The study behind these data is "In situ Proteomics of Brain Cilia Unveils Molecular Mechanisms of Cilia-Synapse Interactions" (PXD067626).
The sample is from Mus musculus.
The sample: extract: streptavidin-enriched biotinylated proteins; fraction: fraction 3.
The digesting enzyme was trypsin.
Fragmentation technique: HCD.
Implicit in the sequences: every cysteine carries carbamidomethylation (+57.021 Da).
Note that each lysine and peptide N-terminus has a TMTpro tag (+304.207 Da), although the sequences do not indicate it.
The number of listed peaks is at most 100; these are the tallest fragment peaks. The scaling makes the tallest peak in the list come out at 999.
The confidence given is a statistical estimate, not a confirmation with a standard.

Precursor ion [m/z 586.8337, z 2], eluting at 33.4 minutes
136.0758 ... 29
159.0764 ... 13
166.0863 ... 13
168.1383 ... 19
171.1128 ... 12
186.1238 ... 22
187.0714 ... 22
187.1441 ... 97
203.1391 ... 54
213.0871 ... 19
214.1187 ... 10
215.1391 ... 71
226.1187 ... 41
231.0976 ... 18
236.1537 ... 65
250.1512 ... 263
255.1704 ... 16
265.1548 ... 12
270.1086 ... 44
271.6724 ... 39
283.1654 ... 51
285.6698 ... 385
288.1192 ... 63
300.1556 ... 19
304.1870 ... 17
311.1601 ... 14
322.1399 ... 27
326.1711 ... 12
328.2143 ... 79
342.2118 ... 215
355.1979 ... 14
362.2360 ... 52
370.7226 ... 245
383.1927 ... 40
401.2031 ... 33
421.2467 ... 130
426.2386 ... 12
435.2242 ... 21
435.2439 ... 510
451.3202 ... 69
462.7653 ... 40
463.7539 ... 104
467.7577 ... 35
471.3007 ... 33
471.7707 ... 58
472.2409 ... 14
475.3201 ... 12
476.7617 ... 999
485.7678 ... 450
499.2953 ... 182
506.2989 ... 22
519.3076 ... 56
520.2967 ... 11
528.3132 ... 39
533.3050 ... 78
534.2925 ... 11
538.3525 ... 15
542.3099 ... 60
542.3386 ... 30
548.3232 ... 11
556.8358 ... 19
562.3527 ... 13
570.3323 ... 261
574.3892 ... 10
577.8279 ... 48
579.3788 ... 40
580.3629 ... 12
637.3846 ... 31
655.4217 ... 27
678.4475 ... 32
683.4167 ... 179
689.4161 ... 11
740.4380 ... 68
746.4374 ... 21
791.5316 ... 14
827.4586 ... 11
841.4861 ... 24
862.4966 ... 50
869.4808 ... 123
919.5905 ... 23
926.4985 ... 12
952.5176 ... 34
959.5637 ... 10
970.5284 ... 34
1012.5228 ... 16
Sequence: GHALGETLA
Confidence: 0.99
Lower-ranked matches: none
PTMs: only the fixed ones
Elemental formula: C45[13C]7H86N12[15N]2O16
Calculated monoisotopic mass: 1171.6522 Da
Error: +0.6 ppm
From protein: Fatty acid synthase (Fasn, P19096)
Measured neutral mass: 1171.653 Da
Specificity: one end was not made by the enzyme
Order taken from the database: none
Annotated peaks:
internal GE-CO 159.0764
internal LG 171.1128
internal GE 187.0714
internal TL-CO 187.1441
y2 203.1391
internal ET-H2O 213.0871
internal TL 215.1391
internal ET 231.0976
internal GET-H2O 270.1086
internal GET 288.1192
internal LGE 300.1556
y3 304.1870
b4++ 342.2118
b1 362.2360
b5++ 370.7226
internal LGET 401.2031
b6-H2O++ 426.2386
b6++ 435.2439
a2 471.3007
y5-H2O 472.2409
b7-H2O++ 476.7617
b7++ 485.7678
b2 499.2953
b8-H2O++ 533.3050
b8++ 542.3099
a3 542.3386
b3 570.3323
parent-H2O++ 577.8279
a4 655.4217
b4 683.4167
b5 740.4380
a6 841.4861
b6 869.4808
b7-H2O 952.5176
b7 970.5284